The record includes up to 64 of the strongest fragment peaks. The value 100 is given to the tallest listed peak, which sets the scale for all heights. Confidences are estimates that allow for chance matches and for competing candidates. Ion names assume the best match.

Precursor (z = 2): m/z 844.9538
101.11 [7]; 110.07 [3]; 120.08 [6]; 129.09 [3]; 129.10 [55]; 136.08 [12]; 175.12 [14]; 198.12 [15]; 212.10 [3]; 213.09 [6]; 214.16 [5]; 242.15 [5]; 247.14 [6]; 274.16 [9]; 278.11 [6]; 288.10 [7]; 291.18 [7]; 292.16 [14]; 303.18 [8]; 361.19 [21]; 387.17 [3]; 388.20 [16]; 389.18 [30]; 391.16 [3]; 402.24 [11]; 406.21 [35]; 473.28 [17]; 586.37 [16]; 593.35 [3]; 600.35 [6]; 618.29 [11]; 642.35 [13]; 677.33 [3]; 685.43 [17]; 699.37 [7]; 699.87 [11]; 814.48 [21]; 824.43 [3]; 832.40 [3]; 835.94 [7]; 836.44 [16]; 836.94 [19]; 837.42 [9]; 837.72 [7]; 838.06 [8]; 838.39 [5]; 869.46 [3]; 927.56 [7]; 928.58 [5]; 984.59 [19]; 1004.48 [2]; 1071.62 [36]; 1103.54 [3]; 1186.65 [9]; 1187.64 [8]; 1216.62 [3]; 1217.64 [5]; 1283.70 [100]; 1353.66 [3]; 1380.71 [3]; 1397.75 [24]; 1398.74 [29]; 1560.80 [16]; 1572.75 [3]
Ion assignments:
* 175.12 = y1 +R
* 303.18 = y2 +Q
* 402.24 = y3 +V
* 473.28 = y4 +A
* 586.37 = y5 +L
* 685.43 = y6 +V
* 814.48 = y7 +E
* 927.56 = y8 +L
* 984.59 = y9 +G
* 1071.62 = y10 +S
* 1186.65 = y11 +D
* 1283.70 = y12 +P
* 642.35 = y12²⁺
* 1397.75 = y13 +N
* 699.37 = y13²⁺
* 1560.80 = y14 +Y
* 292.16 = b2 +KY
* 406.21 = b3 +N
* 618.29 = b5 +PD
* 1004.48 = b9
* 1103.54 = b10 +V
* 1216.62 = b11 +L
* 1380.71 = y13-NH3
* 274.16 = b2-H2O
* 388.20 = b3-H2O
* 389.18 = b3-NH3
* 101.11 = a1
* 835.94 = precursor-H2O²⁺
* 836.44 = precursor-NH3²⁺
* 212.10 = internal NP
* 213.09 = internal PD
* 278.11 = internal YN
* 136.08 = Y immonium
* 699.87 = y13²⁺ 13C
* 836.94 = precursor-NH3²⁺ 13C
* 1398.74 = y13 13C
Candidate sequences:
1. KYNPDSGLEVLAVQR, probability 99%
PTMs: none
Molecular formula: C74H121N21O24
Monoisotopic mass: 1687.8893 Da
Precursor error: +2.2 ppm
Source protein: ATP-dependent RNA helicase DHX33 (DHX33, Q9H6R0)
Protein positions: 379-393
Species: Homo sapiens
Measured neutral mass: 1687.893 Da
Order not fixed by the main ion series: none

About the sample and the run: Source organism: Homo sapiens. The sample: extract: whole proteome; method: triplex SILAC (light/medium/heavy), basic reversed-phase fractionation, Q Exactive; silac mix: light DMSO, medium lenalidomide 1 uM, heavy lenalidomide 10 uM; fraction: 04. Protease used: trypsin. Fragmentation by HCD.